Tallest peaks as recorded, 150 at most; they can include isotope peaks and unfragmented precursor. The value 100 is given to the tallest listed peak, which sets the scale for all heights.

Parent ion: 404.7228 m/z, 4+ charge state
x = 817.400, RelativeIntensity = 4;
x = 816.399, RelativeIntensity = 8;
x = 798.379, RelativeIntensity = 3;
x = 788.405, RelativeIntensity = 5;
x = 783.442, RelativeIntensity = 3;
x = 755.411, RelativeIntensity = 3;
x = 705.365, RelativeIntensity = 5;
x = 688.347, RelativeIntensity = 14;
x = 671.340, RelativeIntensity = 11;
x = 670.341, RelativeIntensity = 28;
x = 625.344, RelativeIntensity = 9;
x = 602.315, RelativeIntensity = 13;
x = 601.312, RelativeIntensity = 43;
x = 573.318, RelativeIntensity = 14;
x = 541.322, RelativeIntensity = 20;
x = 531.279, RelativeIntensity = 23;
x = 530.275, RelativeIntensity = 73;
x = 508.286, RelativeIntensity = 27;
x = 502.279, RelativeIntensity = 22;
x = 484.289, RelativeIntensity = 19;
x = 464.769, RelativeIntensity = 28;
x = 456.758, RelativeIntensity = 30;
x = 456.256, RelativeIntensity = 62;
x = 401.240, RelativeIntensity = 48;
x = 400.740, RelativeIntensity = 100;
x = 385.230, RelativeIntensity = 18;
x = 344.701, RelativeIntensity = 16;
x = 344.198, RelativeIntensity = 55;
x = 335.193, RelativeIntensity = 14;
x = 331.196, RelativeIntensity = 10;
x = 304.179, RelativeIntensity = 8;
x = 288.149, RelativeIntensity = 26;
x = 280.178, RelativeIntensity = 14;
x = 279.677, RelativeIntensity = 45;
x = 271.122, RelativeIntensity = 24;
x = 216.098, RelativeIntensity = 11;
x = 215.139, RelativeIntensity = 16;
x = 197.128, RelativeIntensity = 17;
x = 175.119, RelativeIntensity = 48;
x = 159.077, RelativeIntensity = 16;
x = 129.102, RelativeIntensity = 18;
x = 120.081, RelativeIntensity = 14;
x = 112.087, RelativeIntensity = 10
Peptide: MRLEASQLEGVARR
Certainty: 0.99
Mods: none | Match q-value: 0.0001 | Organism: Mus musculus | Neutral mass: 1614.862 Da | Order taken from the database: M1-R2, L3-E4, G10-R13
Peak annotations: 112.087: imm. R-NH3, 159.077: int. AS, 175.119: y1+, 216.098: int. SQ, 271.122: b2-NH3+, 279.677: y5++, 280.178: y5++ iso1, 288.149: b2+, 335.193: y6-H2O++, 344.198: y6++, 344.701: y6++ iso1, 385.230: y3-NH3+, 400.740: y7++, 401.240: y7++ iso1, 456.256: y8-NH3++, 456.758: y8-NH3++ iso1, 464.769: y8++, 502.279: a4+, 508.286: y9++, 530.275: b4+, 531.279: b4+ iso1, 541.322: y5-NH3+, 573.318: a5+, 601.312: b5+, 602.315: b5+ iso1, 688.347: b6+, 783.442: y7-NH3+, 788.405: a7+, 816.399: b7+, 817.400: b7+ iso1

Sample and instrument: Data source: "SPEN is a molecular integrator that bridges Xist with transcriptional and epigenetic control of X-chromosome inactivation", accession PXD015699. organism=Mus musculus. Conditions of this sample: material: nuclear extract; extract: GFP-trap immunoprecipitate. The peptides result from digestion with trypsin. For these measurements the instrument was Q Exactive HF-X and fragmentation was done by HCD.